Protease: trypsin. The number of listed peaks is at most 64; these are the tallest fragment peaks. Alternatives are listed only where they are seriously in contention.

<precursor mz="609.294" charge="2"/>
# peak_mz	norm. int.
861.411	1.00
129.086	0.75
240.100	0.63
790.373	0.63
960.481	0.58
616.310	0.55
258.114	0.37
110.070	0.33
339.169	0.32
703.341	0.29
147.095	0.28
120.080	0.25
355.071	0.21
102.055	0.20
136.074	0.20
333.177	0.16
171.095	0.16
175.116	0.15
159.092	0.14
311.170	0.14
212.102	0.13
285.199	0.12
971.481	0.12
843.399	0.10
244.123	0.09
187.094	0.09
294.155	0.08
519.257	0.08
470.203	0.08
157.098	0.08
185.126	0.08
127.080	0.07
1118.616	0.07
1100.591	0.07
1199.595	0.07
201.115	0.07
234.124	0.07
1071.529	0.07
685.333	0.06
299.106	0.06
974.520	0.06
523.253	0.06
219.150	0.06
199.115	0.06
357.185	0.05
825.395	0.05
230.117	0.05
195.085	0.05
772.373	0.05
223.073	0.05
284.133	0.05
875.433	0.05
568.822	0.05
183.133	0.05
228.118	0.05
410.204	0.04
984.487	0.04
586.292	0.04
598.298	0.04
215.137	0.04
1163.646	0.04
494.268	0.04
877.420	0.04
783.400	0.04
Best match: EQVASSPWGEK [0.99]
Formula: C53H80N14O19
Theoretical neutral mass: 1216.5724 Da
Intensity explained: 49%
Observed mass: 1216.573 Da
Stretches of unproven order: E1-Q2, G9-K11
Ions assigned:
102.055,a1
159.092,immonium W
230.117,a2
240.100,b2-H2O
333.177,y3
339.169,b3-H2O
410.204,b4-H2O
470.203,internal PWGE
519.257,y4
598.298,y5-H2O
616.310,y5
685.333,y6-H2O
703.341,y6
790.373,y7
843.399,y8-H2O
861.411,y8
960.481,y9